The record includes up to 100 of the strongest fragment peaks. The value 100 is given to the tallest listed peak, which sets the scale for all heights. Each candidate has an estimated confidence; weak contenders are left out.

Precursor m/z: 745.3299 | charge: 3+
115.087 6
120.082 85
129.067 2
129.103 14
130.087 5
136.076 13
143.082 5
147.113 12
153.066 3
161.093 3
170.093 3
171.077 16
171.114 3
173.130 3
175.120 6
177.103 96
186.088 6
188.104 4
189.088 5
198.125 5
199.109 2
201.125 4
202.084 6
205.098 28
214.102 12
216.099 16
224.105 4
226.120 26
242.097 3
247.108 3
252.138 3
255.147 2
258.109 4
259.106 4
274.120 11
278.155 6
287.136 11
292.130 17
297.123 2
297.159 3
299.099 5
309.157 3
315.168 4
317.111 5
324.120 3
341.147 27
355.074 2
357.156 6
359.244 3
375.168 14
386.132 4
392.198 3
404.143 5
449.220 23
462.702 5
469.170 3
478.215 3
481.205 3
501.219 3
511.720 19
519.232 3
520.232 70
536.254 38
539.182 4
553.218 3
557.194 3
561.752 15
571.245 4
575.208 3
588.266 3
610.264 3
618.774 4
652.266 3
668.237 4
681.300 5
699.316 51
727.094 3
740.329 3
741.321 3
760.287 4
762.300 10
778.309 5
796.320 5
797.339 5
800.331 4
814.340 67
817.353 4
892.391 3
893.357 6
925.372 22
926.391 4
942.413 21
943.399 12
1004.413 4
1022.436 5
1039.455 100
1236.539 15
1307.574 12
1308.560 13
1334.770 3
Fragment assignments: {"y1": 147.113, "y2": 278.155, "y3": 392.198, "y4": 449.220, "y5": 536.254, "y6": 699.316, "y7": 814.340, "y9": 1039.455, "y9++": 520.232, "b2": 205.098, "b3": 292.130, "b8": 796.320, "y1-H2O": 129.103, "y1-NH3": 130.087, "y6-H2O": 681.300, "y8-NH3": 925.372, "y8-H2O++": 462.702, "y9-NH3": 1022.436, "y9-NH3++": 511.720, "y10-H2O++": 561.752, "y11-H2O": 1236.539, "y11-H2O++": 618.774, "y12-H2O": 1307.574, "y12-NH3": 1308.560, "b3-H2O": 274.120, "b4-H2O": 375.168, "b8-H2O": 778.309, "a2": 177.103, "internal ST-CO": 161.093, "internal ST-H2O": 171.077, "internal TP-CO": 171.114, "internal SI-CO": 173.130, "internal AN": 186.088, "internal NT-CO": 188.104, "internal ST": 189.088, "internal PQ-CO": 198.125, "internal TP": 199.109, "internal SI": 201.125, "internal NS": 202.084, "internal NT": 216.099, "internal PQ": 226.120, "internal SGN": 259.106, "internal ANT": 287.136, "internal NSI-H2O": 297.159, "internal SDN-H2O": 299.099, "internal NSI": 315.168, "internal SDN": 317.111, "internal PQD": 341.147, "internal SDNS": 404.143, "F immonium": 120.082, "Y immonium": 136.076}
Peptide: GFSTSDNSIANTPQDYSGNMK
Assignment confidence: near certain, 99%
Theoretical neutral mass: 2232.9593 Da; Share of listed intensity explained: 81%; Organism: Homo sapiens; Neutral mass: 2232.968 Da

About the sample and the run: The sample material stems from Homo sapiens. Fragmented using HCD.